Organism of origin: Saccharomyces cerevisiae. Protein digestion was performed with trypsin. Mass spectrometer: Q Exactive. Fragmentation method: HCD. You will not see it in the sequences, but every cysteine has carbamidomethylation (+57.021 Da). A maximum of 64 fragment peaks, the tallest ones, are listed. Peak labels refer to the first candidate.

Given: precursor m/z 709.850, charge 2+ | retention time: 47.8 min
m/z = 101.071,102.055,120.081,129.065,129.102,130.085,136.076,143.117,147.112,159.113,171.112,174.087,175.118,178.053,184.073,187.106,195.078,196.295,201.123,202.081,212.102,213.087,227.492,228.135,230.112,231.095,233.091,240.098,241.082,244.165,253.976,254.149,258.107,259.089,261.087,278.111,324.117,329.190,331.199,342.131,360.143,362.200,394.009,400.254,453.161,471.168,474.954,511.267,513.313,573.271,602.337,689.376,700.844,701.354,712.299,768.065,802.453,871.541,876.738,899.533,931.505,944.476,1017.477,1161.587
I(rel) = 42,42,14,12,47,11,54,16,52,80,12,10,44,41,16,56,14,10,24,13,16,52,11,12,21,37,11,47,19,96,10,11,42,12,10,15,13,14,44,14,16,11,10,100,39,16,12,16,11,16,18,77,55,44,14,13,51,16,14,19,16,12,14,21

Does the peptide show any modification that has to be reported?
The answer is no.

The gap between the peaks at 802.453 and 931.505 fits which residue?
Delta = 129.052; match: glutamate (E) (residue mass 129.043).

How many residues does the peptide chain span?
Peptide length = 13 residues.

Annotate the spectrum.
147.11: y(1) +K
244.17: y(2) +P
331.20: y(3) +S
689.38: y(7)
802.45: y(8) +I
931.51: y(9) +E
1161.59: y(11) +TE
258.11: b(2) +QE
129.10: y(1)-H2O
130.09: y(1)-NH3
240.10: b(2)-H2O
241.08: b(2)-NH3
342.13: b(3)-NH3
471.17: b(4)-NH3
101.07: a(1)
230.11: a(2)
700.84: parent-H2O++
102.06: imm E

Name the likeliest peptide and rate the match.
QETEEISGTLSPK
Assignment confidence: 0.99

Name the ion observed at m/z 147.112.
m/z 147.112 is identified as y(1), representing the last residue (K), charge 1+.

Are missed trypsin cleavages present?
Missed sites: 0.

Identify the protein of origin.
Sorting nexin MVP1 (MVP1, P40959), residues 366 to 378.